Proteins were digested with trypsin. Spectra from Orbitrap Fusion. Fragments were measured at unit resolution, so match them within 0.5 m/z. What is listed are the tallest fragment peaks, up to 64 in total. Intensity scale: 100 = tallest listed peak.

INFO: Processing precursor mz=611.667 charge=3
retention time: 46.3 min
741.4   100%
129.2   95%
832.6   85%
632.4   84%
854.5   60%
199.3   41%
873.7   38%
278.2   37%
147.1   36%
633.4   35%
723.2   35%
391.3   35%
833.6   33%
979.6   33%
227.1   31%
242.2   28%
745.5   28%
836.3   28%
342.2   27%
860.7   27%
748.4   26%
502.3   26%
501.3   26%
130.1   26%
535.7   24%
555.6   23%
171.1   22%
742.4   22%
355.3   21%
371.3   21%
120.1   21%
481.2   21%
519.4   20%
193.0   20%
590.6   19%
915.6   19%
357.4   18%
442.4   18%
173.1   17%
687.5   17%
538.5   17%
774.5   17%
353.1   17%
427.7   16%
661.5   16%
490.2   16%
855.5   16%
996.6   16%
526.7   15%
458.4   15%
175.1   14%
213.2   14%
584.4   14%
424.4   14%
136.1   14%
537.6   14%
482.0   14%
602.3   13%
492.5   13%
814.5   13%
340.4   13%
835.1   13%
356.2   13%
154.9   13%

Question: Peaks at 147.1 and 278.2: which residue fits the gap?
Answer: The gap is 131.1, which matches methionine (M), residue mass 131.0.

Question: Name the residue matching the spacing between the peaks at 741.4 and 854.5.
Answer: Gap 113.1: leucine or isoleucine (L/I), residue mass 113.1.

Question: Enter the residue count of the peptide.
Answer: Length: 16 residues.

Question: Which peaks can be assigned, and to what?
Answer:
| m/z | ion |
|---|---|
| 129.2 | y1-H2O+ |
| 147.1 | y1+ |
| 171.1 | b2+ |
| 278.2 | y2+ |
| 371.3 | b7++ |
| 391.3 | y3+ |
| 501.3 | b9++ or y4-H2O+ |
| 502.3 | y4-NH3+ |
| 519.4 | y4+ |
| 584.4 | a6+ |
| 632.4 | y5+ |
| 633.4 | y5+ iso1 |
| 741.4 | b7+ |
| 742.4 | b7+ iso1 |
| 745.5 | y6+ |
| 832.6 | y7+ |
| 833.6 | y7+ iso1 |
| 835.1 | b15-H2O++ |
| 854.5 | b8+ |
| 855.5 | b8+ iso1 |
| 860.7 | y15++ |
| 979.6 | y8+ |

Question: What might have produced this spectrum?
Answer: LGTKPDELM(ox)SILQLMK (prob. 99%)

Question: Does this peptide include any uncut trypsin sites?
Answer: No missed cleavages.

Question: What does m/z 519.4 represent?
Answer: The signal at m/z 519.4 is annotated y4+: the last 4 residues (QLMK), charge 1+.

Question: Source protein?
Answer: Flagellar P-ring protein (flgI, P57426), residues 345 to 360.

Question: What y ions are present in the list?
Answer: y1, y2, y3, y4, y5, y6, y7, y8 and y15.